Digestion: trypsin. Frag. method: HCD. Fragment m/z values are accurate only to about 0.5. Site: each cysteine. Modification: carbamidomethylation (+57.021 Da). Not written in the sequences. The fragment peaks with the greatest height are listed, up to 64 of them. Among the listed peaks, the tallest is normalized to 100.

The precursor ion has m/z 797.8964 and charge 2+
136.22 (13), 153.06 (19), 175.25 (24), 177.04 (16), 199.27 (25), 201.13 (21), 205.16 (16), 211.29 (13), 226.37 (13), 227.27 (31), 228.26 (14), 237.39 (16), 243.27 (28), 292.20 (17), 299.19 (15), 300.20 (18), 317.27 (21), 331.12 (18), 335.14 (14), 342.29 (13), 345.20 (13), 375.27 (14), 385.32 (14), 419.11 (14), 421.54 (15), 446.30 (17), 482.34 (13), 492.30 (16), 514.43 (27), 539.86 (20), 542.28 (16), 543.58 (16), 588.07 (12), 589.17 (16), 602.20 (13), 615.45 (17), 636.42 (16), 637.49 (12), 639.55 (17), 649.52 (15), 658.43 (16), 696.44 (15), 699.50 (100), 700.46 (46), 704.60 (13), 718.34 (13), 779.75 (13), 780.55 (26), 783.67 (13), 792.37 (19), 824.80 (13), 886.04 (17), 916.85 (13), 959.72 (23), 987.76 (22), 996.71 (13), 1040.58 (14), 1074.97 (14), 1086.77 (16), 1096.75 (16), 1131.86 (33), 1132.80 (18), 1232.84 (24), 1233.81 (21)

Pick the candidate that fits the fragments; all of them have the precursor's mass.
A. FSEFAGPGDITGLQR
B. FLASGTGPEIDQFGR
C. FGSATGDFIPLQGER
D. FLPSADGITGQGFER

FGSATGDFIPLQGER (C).

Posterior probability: 0.99
Interpreted peaks:
- 175.25: y1+ +R
- 699.50: y6+
- 959.72: y8+ +FI
- 1131.86: y10+ +GD
- 1232.84: y11+ +T
- 205.16: b2+ +FG
- 292.20: b3+ +S
- 636.42: b7+
- 783.67: b8+ +F
- 345.20: b4-H2O+
- 446.30: b5-H2O+
- 700.46: y6+ 13C
- 1132.80: y10+ 13C
- 1233.81: y11+ 13C